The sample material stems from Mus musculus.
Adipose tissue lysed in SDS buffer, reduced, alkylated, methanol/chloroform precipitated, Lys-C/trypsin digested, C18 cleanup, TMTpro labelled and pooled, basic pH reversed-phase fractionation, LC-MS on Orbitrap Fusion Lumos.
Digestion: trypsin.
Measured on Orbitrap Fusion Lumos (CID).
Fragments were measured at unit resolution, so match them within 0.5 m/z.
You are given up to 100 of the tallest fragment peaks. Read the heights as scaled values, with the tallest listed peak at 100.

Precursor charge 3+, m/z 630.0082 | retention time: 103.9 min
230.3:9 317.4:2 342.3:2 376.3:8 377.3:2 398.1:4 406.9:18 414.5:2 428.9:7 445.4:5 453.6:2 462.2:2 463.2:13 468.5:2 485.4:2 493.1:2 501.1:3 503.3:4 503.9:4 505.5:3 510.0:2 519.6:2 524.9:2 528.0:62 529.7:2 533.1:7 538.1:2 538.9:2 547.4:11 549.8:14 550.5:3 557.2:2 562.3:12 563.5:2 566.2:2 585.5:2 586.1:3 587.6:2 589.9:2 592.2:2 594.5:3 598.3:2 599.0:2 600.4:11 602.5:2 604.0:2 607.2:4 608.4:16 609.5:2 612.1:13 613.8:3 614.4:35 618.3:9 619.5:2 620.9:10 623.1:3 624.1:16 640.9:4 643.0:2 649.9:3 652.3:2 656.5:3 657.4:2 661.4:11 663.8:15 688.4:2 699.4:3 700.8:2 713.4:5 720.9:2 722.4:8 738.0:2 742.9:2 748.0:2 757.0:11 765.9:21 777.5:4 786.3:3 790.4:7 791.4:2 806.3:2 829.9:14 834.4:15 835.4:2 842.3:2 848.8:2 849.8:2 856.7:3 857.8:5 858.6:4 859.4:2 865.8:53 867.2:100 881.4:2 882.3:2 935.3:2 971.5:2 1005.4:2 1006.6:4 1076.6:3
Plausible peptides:
#1 [TMT6plex]-SQYPEIEEVVSK[TMT6plex] + a sodium ion in place of a proton (+21.982 Da) (site open) (probable)
Source protein: NADH dehydrogenase [ubiquinone] 1 alpha subcomplex assembly factor 4 (Ndufaf4, Q9D1H6); Organism: Mus musculus
Matched peaks:
528.0,y7 2+
614.4,b8 2+
608.4,b3
624.1,parent-H2O 3+
663.8,b9 2+
834.4,b5
549.8,b7 2+
463.2,y2
562.3,y3
661.4,y4
757.0,b11 2+
376.3,y1
722.4,y10 2+
790.4,y5
640.9,y9 2+
835.4,b5 M+1
609.5,b3 M+1
592.2,y8 2+
377.3,y1 M+1
563.5,y3 M+1
791.4,y5 M+1